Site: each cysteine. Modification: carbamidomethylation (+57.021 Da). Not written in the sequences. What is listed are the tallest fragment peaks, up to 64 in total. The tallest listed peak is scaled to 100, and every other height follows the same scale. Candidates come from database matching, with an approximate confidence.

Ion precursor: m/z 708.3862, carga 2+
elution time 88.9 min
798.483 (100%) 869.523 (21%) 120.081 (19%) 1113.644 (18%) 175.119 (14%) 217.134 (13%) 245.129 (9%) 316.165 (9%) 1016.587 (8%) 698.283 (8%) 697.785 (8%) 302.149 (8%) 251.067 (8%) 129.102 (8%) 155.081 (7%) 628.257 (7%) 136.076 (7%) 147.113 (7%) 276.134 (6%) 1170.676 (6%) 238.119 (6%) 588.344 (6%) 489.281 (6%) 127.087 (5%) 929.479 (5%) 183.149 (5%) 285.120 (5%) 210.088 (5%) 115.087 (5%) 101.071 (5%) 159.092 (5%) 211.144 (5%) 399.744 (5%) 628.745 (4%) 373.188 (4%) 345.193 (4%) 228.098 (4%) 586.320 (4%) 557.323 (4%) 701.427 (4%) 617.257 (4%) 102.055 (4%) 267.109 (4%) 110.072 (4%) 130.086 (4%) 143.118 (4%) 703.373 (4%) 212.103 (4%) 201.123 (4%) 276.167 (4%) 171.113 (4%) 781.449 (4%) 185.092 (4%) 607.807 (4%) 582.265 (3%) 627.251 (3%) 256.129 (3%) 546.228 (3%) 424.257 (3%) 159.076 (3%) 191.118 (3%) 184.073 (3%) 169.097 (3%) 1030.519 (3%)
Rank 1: GSTGPFAPIVNVTR 99%
PTMs: none
Calculated mass: 1414.7569 Da
Error: +0.7 ppm
Bond coverage: 10 of 13
Source protein: PGR5 (D9Q98_004605, A0A9D4TQ01)
Location: 66-79
Species: Chlorella vulgaris
Order taken from the database: G1-T3, N11-V12
Labelled peaks:
120.081	immonium F
127.087	internal GP-CO
155.081	internal GP
159.076	internal TG
169.097	internal AP
175.119	y1
183.149	internal PI-CO
201.123	internal VT
211.144	internal PI
217.134	internal PF-CO
228.098	b3-H2O
238.119	internal TGP-H2O
245.129	internal PF
256.129	internal TGP
276.167	y2
285.120	b4-H2O
302.149	internal GPF
316.165	internal PFA
373.188	internal GPFA
399.744	y7^2+
424.257	internal PIVN
489.281	y4
557.323	y10^2+
588.344	y5
701.427	y6
781.449	y7-NH3
798.483	y7
869.523	y8
1016.587	y9
1113.644	y10
1170.676	y11

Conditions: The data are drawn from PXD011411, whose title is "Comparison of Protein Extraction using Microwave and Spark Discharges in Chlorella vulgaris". Taxonomy: Chlorella vulgaris. Sample conditions: material: whole cells; treatment: spark discharge; extract: pellet; time: directly processed. The proteins had been digested by trypsin. Instrument = Q Exactive; fragmentation = HCD.